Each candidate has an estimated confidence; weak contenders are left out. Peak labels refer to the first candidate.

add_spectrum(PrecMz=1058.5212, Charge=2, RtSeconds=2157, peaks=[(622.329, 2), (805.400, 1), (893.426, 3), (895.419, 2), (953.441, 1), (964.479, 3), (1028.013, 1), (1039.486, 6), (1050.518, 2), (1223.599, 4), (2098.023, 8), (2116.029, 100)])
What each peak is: 622.33 -> y5; 895.42 -> y8; 1039.49 -> y10; 1223.60 -> y12; 893.43 -> b9; 964.48 -> b10; 2116.03 -> prec
Potential peptides:
1) TGFTTTNGIALSGGSENAYVR, probable, 90%
Mods: none
Precursor mass error: +2.2 ppm
Matched intensity: 89%
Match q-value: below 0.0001
Protein's organism: Flavobacterium johnsoniae
Observed mass: 2115.028 Da
Order taken from the database: T1-I9, S12-G13, G14-E16, N17-R21

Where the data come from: The sample comes from Flavobacterium johnsoniae. Protease: trypsin. Instrument | timsTOF Pro.